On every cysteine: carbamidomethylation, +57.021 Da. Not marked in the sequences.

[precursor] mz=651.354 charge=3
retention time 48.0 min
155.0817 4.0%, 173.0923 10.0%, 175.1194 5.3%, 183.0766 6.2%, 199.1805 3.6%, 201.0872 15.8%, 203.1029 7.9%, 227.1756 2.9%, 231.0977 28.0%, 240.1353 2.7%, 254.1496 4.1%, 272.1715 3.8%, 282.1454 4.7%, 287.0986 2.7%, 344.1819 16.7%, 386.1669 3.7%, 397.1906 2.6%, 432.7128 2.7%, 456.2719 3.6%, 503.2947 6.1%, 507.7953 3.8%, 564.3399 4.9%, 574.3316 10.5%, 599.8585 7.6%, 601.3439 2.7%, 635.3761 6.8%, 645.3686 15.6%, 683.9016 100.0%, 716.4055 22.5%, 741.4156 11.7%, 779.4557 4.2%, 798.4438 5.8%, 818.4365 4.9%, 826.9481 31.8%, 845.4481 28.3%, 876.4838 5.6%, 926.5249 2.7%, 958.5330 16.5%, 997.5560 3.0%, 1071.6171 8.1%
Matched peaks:
| m/z | ion |
|---|---|
| 175.1194 | y1+ |
| 507.7953 | y9++ |
| 564.3399 | y10++ |
| 599.8585 | y11++ |
| 635.3761 | y12++ |
| 683.9016 | y13++ |
| 741.4156 | y14++ |
| 798.4438 | y15++ |
| 826.9481 | y16++ |
| 876.4838 | y17++ |
| 201.0872 | b2+ |
| 779.4557 | y7-NH3+ |
| 926.5249 | y8-NH3+ |
| 997.5560 | y9-NH3+ |
| 818.4365 | y16-NH3++ |
| 183.0766 | b2-H2O+ |
| 282.1454 | b3-H2O+ |
| 173.0923 | a2+ |
| 240.1353 | internal PAA |
| 287.0986 | internal GND |
| 386.1669 | internal VGND |
Peptide call: EAVGNDPAALAFPRPLTGR
Estimated confidence: highly likely, 90%
Other contenders: none
Modifications: none
Theoretical neutral mass: 1951.0276 Da
Backbone bonds with an ion: 10 of 18
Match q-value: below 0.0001
Order taken from the database: E1-A2, A11-G18

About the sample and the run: The sample material stems from Frankia alni ACN14a. Sample conditions: strain: ACN14a. The protein sample was treated with trypsin for digestion. Instrument: Q Exactive.